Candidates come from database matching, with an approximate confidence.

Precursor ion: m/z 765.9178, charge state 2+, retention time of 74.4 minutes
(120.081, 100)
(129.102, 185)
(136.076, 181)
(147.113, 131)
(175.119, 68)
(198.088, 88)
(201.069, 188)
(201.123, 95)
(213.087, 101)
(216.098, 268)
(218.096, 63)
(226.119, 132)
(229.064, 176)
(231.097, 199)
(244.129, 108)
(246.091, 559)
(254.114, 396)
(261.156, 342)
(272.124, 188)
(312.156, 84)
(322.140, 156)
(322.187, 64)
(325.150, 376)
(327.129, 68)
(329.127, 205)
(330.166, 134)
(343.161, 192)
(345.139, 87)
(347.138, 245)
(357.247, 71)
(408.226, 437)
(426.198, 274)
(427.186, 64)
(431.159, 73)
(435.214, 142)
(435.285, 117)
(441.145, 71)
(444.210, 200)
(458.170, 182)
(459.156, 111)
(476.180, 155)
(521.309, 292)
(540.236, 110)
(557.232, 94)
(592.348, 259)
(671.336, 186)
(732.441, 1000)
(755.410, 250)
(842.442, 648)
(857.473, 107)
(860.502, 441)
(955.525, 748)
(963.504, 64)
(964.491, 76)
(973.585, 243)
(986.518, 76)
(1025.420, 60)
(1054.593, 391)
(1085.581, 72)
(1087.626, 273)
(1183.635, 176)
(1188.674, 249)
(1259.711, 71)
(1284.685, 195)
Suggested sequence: [Formyl]-AATATNLQPTVLFR (confidence 0.70) or AAT[Formyl]ATNLQPTVLFR (confidence 0.20)
The peaks do not settle the modification site.
Source protein: Putative immunoreactive 43 kDa antigen PG32 (PBR_2501, D8DZE1)
Position in protein: 266-279
Taxon: Segatella baroniae
Peak assignments (first sequence): y1 at 175.12; y2 at 322.19; y6 at 732.44; y7 at 860.50; y8 at 973.59; y9 at 1087.63; y10 at 1188.67; y11 at 1259.71; b3 at 272.12; b4 at 343.16; b5 at 444.21; b7 at 671.34; b3-H2O at 254.11; b4-H2O at 325.15; b5-H2O at 426.20; b6-H2O at 540.24; a3 at 244.13; imm F at 120.08

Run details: Sample organism: Segatella baroniae B14. Conditions of this sample: strain: B14; material: cells; medium: M2-B. The protease used was trypsin. Spectra from Q Exactive HF, fragmentation method HCD.